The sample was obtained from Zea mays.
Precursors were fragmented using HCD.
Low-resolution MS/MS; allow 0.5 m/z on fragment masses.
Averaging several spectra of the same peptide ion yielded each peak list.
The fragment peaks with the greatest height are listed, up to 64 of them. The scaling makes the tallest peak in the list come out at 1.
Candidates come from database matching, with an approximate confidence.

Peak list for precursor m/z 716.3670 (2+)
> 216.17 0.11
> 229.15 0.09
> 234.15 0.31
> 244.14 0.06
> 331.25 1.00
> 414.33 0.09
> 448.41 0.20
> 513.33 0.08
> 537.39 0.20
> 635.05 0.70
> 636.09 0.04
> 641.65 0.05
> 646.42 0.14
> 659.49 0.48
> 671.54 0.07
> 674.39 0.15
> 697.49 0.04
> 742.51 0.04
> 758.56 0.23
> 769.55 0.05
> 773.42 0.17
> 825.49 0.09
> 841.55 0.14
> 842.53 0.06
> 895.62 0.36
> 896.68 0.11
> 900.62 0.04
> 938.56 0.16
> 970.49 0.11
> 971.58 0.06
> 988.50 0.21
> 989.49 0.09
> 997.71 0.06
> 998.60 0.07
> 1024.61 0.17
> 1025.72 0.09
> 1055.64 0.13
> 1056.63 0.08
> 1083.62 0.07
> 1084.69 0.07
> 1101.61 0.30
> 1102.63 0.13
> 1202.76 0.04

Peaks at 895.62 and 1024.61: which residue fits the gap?
Taking the difference yields 128.99, in agreement with glutamate (E), residue mass 129.04.

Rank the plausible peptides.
{"YPFEHVSQLPSK": 0.99}

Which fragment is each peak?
{"331.25": "y3", "635.05": "y11++", "659.49": "y6", "895.62": "y8", "234.15": "y2", "1101.61": "b9", "758.56": "y7", "988.50": "b8", "537.39": "b4", "448.41": "y8++", "1024.61": "y9", "773.42": "b6", "674.39": "b5", "646.42": "a5", "1102.63": "b9 M+1", "216.17": "y2-H2O", "970.49": "b8-H2O", "896.68": "y8 M+1", "989.49": "b8 M+1", "1025.72": "y9 M+1", "1084.69": "b9-NH3", "1083.62": "b9-H2O", "244.14": "b2-NH3"}

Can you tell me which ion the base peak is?
mz=331.25; ion=y3; description=the last 3 residues (PSK), charge 1+

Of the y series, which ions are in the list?
y2, y3, y6, y7, y8, y9 and y11.

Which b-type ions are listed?
b4, b5, b6, b8 and b9.